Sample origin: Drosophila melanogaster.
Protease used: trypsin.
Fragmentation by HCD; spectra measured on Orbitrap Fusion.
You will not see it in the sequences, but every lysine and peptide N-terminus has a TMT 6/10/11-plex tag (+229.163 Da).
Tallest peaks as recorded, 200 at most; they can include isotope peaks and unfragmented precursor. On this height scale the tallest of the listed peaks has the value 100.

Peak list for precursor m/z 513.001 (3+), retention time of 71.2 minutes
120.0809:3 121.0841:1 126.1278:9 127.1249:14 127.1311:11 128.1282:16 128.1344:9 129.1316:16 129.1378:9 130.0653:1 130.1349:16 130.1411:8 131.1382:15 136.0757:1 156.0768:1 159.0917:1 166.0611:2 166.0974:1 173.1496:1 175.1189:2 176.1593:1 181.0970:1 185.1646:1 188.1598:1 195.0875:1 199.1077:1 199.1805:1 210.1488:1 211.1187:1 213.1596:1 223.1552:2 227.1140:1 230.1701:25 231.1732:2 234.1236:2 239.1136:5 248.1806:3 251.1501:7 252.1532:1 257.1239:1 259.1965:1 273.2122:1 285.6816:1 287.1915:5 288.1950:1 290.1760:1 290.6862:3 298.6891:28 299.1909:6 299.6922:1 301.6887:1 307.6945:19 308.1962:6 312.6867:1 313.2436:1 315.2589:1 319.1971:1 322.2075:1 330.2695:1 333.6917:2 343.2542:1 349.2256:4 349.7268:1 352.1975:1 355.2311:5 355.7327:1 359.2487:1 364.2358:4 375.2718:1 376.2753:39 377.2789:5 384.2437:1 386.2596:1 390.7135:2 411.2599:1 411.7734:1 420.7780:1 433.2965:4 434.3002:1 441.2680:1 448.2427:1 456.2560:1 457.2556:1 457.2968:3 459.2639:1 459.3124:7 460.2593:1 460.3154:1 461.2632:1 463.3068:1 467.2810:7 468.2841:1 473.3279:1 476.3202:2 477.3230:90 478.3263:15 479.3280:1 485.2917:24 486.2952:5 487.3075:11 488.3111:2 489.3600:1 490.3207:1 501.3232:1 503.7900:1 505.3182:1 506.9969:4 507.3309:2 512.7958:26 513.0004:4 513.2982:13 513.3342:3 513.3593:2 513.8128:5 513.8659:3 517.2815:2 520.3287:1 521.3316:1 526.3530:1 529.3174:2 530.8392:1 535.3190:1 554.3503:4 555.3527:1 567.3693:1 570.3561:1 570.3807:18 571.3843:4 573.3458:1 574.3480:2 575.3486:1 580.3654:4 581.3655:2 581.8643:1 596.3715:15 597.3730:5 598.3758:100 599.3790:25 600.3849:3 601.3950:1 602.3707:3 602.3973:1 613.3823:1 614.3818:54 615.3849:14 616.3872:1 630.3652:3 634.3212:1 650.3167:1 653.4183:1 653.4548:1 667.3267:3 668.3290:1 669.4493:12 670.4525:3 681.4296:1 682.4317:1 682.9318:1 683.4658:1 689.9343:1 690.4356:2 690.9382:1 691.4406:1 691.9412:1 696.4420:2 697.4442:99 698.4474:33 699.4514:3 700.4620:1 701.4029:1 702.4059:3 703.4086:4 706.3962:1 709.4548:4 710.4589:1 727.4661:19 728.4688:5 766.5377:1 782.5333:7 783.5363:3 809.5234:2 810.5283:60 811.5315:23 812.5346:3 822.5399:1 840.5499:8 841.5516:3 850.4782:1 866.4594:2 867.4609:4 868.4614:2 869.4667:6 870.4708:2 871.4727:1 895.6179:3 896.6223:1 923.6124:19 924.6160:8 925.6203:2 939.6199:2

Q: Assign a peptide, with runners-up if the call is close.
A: {"GPTLVLLHTK": "99%"}

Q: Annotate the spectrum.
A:
376.2753: y1
477.3230: y2
614.3818: y3
307.6945: y3^2
727.4661: y4
364.2358: y4^2
840.5499: y5
420.7780: y5^2
939.6199: y6
287.1915: b1
384.2437: b2
485.2917: b3
598.3758: b4
697.4442: b5
810.5283: b6
923.6124: b7
530.8392: b8^2
359.2487: y1-17
459.3124: y2-18
596.3715: y3-18
298.6891: y3-18^2
709.4548: y4-18
355.2311: y4-18^2
822.5399: y5-18
411.7734: y5-18^2
467.2810: b3-18
580.3654: b4-18
259.1965: a1
457.2968: a3
570.3807: a4
669.4493: a5
782.5333: a6
895.6179: a7
506.9969: parent-18^3
513.0004: parent^3
181.0970: internal-PT-18
185.1646: internal-LV-28
199.1077: internal-PT
211.1187: internal-HT-28
213.1596: internal-LV
223.1552: internal-LH-28
239.1136: internal-HT
251.1501: internal-LH
352.1975: internal-LHT
411.2599: internal-PTLV
230.1701: cleaved tag
126.1278: tag reporter
127.1249: tag reporter
127.1311: tag reporter
128.1282: tag reporter
128.1344: tag reporter
129.1316: tag reporter
129.1378: tag reporter
130.1349: tag reporter
130.1411: tag reporter
131.1382: tag reporter
231.1732: cleaved tag M+1
252.1532: internal-LH M+1
288.1950: b1 M+1
299.1909: y3-18^2 M+1
299.6922: y3-18^2 M+2
308.1962: y3^2 M+1
355.7327: y4-18^2 M+1
377.2789: y1 M+1
460.3154: y2-18 M+1
468.2841: b3-18 M+1
478.3263: y2 M+1
479.3280: y2 M+2
486.2952: b3 M+1
507.3309: parent-18^3 M+1
513.3342: parent^3 M+1
571.3843: a4 M+1
581.3655: b4-18 M+1
597.3730: y3-18 M+1
599.3790: b4 M+1
600.3849: b4 M+2
615.3849: y3 M+1
616.3872: y3 M+2
670.4525: a5 M+1
698.4474: b5 M+1
699.4514: b5 M+2
710.4589: y4-18 M+1
728.4688: y4 M+1
783.5363: a6 M+1
811.5315: b6 M+1
812.5346: b6 M+2
841.5516: y5 M+1
896.6223: a7 M+1
924.6160: b7 M+1
925.6203: b7 M+2

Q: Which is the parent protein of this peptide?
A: RE10231p (Dmel\CG4658, Q9VL57), residues 371 to 380.

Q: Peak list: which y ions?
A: y1, y2, y3, y4, y5 and y6.

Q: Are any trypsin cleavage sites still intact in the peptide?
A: No.

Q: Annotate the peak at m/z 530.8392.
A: At m/z 530.8392 the ion is b8^2, which denotes the first 8 residues (GPTLVLLH), charge 2+.